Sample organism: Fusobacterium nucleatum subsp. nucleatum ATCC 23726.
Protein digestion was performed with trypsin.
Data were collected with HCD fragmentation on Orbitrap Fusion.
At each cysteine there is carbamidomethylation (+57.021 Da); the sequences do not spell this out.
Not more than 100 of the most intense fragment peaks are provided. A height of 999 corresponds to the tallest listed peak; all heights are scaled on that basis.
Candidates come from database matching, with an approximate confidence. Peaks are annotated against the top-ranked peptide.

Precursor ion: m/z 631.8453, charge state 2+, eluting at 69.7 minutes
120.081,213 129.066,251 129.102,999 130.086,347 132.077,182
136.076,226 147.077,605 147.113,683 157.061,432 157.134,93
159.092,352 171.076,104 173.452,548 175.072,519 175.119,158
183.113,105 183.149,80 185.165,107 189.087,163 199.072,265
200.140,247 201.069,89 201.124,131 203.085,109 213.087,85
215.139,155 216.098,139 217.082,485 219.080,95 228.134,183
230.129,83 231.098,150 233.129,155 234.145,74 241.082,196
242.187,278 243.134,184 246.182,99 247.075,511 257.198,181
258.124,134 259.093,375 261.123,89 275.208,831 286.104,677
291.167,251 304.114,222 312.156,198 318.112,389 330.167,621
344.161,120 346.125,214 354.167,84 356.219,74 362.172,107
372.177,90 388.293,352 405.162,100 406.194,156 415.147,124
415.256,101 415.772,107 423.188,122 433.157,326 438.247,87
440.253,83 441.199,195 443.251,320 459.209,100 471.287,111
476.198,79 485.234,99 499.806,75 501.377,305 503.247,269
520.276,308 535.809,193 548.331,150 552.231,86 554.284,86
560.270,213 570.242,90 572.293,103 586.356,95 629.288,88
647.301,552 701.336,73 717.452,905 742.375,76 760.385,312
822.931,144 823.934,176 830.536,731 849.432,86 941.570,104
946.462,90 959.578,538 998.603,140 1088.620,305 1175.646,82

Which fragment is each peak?
129.102,y1-H2O
130.086,y1-NH3
147.077,a2
147.113,y1
157.061,b2-H2O
175.072,b2
257.198,y2-H2O
275.208,y2
286.104,b3-H2O
304.114,b3
312.156,ELS-H2O internal
330.167,ELS internal
346.125,SEE internal
354.167,EEL-H2O internal
356.219,ELL internal
372.177,EEL internal
388.293,y3
405.162,a4
415.147,b4-H2O
415.772,y7²⁺
433.157,b4
443.251,LSEL internal
459.209,SEEL internal
471.287,y8-H2O²⁺
501.377,y4
535.809,y9-H2O²⁺
717.452,y6
830.536,y7
941.570,y8-H2O
959.578,y8
1088.620,y9
1175.646,y10

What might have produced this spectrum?
SSEELSELLKK
Match probability: 99%

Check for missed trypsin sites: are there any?
1 altogether: after K10.

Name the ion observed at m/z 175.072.
m/z 175.072 is labelled b2, which refers to the first 2 residues (SS), charge 1+.

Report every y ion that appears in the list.
y1, y2, y3, y4, y6, y7, y8, y9 and y10.

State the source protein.
Protein translocase subunit SecA (secA, Q8RI93), residues 466 to 476.